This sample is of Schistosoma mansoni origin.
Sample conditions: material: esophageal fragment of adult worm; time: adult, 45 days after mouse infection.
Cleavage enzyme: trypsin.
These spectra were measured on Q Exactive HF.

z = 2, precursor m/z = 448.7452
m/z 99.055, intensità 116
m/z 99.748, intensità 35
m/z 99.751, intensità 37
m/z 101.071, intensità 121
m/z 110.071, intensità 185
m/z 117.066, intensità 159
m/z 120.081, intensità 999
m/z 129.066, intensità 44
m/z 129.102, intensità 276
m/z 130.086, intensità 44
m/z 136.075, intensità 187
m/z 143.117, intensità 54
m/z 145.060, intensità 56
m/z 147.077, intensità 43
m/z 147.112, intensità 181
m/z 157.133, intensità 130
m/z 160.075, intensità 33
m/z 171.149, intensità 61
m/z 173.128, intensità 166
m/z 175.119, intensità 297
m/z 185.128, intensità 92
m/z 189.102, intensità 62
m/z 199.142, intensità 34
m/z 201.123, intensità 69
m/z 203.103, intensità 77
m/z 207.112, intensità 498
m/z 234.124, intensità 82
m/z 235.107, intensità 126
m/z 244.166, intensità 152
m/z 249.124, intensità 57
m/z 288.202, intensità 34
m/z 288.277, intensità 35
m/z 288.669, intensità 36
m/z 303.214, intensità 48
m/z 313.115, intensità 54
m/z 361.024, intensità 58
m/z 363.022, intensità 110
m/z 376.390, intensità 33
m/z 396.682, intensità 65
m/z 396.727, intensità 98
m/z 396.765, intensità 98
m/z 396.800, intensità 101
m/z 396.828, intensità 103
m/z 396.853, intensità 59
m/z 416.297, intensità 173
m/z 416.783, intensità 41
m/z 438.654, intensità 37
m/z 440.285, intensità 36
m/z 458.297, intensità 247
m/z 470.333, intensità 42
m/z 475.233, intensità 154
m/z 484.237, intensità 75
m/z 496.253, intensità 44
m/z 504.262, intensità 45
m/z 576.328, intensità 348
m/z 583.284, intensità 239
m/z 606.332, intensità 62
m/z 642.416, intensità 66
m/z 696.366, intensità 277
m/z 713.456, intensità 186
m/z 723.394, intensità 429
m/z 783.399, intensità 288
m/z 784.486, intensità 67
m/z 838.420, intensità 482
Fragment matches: y1 175.119, y4 496.253, y5 583.284, y6 696.366, y7 783.399, b2 201.123, a2 173.128, Imm-F 120.081
First choice: ISISSFSR
Confidence in the match: near certain
Close rivals: none
PTMs: none
Theoretical neutral mass: 895.4763 Da
Precursor error: -0.5 ppm
Explained intensity: 27%
Bond coverage: 5 of 7
Protein: Putative mitochondrial 39S ribosomal protein L39 (A0A3Q0KRS7)
Protein's organism: Schistosoma mansoni
Looks chimeric with: IAAAIPTIK [z=2] - y1 147.112, b2 185.128, b5 440.285, y4 458.297, y6 642.416, y7 713.456, y8 784.486